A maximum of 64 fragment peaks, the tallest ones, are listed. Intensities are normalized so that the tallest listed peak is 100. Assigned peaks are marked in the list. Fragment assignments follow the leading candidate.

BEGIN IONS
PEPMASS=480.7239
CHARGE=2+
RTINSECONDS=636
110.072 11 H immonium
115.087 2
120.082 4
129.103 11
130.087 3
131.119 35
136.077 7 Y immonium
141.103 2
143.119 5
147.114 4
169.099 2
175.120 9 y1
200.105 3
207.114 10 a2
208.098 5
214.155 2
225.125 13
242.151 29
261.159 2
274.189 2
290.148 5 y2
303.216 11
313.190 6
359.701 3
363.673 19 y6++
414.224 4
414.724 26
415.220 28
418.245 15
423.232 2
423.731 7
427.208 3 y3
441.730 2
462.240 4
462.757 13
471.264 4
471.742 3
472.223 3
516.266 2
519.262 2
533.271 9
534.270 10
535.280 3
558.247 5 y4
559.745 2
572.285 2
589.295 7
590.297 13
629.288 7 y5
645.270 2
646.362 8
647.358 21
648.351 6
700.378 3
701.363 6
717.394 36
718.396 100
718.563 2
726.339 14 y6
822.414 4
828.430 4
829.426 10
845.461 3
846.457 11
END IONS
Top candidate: AYPAMHDR - 0.90
Calculated mass: 959.4283 Da; Precursor mass error: +5.1 ppm; Intensity explained: 15%
Probably mixed in: LQALDDRK/2 at m/z 479.77, with y1 147.114, b2 242.151, y2 303.216, b3 313.190, y3 418.245, y4 533.271, y6 717.394

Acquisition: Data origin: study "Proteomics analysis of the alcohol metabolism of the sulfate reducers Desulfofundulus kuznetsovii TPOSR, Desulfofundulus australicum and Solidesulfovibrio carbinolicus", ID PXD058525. Sample conditions: material: cells; genotype: wild type; treatment: electron donor: methanol; dose: 20 mM; medium: sulfate basal medium with cobalt and vitamin B12; time: mid-exponential phase. Digestion was done with trypsin. Peptides were fragmented with HCD and the spectra were recorded on Orbitrap Exploris 480.